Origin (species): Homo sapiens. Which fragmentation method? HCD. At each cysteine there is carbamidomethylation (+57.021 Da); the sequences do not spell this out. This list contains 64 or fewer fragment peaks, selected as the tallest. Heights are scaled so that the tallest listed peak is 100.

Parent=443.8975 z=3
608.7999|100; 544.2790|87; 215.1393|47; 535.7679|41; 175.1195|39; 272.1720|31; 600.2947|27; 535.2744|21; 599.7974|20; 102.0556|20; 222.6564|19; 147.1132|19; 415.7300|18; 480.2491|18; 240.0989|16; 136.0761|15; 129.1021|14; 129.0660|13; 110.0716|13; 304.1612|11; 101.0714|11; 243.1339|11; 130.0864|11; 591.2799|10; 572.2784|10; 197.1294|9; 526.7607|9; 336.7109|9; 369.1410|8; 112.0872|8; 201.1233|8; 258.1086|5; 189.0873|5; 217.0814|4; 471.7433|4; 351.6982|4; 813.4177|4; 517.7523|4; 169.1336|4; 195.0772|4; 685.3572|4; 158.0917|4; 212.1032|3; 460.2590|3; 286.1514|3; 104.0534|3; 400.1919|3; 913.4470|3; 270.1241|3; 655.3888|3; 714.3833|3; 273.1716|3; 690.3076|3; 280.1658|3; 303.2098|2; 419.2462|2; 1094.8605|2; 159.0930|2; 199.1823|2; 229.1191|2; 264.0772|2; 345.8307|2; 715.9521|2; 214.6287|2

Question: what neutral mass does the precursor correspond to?
Mass (neutral) 1328.671 Da, computed as (m/z − 1.00728) × 3.

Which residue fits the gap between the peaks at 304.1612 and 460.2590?
For a gap of 156.0978, the match is arginine (R), with residue mass 156.1011.

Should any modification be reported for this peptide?
Nope.

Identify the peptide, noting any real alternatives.
1. LEQEQLERER | very high

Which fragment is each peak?
immonium Q (101.07) | immonium E (102.06) | immonium R-NH3 (112.09) | y1-NH3 (158.09) | y1 (175.12) | a2 (215.14) | internal-EQ-H2O (240.10) | b2 (243.13) | internal-EQ (258.11) | y2-H2O (286.15) | y2 (304.16) | y5++ (351.70) | y6++ (415.73) | y3 (460.26) | y7++ (480.25) | y8-H2O++ (535.27) | y8-NH3++ (535.77) | y8++ (544.28) | y4-NH3 (572.28) | y9-H2O++ (599.80) | y9-H2O++ iso1 (600.29) | y9++ (608.80) | y5-NH3 (685.36) | y6-NH3 (813.42)

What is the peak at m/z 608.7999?
The peak at m/z 608.7999 is the ion y9++, which here means the last 9 residues (EQEQLERER), charge 2+.